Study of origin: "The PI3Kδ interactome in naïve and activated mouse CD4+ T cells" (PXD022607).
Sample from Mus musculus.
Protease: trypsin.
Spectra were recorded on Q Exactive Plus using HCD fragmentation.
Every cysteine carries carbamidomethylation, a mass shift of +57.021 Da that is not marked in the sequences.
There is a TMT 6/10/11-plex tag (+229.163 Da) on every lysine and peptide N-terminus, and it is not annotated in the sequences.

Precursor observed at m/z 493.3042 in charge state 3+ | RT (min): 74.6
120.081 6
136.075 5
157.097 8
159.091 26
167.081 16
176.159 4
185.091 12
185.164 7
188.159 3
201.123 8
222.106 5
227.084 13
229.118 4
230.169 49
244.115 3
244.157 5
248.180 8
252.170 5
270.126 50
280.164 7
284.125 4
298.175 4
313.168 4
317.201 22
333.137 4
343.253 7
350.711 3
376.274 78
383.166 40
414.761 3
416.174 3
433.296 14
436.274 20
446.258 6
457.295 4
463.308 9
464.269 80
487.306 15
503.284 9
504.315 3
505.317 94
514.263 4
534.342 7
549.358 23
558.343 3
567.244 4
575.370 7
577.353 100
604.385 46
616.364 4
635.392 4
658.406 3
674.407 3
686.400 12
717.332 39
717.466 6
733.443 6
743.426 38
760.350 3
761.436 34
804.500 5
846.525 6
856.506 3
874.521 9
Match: SFIPSLVEK
Posterior probability: 99%
Also possible: none
PTMs: only the fixed ones; Molecular formula: C64[13C]8H118N12[15N]2O18; Calculated monoisotopic mass: 1476.8958 Da; Matched intensity: 69%; Bond coverage: 8 of 8
Ion assignments:
577.35	b3
505.32	y2
464.27	b2
376.27	y1
230.17	cleaved tag
604.39	y3
743.43	b5-H2O
761.44	b5
549.36	a3
317.20	b1
436.27	a2
167.08	internal PS-H2O
487.31	parent-H2O 3+
185.09	internal PS
874.52	b6
157.10	internal PS-CO
201.12	internal SL
280.16	internal IPS-H2O
120.08	F immonium
733.44	a5
717.47	y4
446.26	b2-H2O
846.53	a6
244.16	y2-H2O 2+
804.50	y5
229.12	internal VE
298.18	internal IPS
856.51	b6-H2O
674.41	b4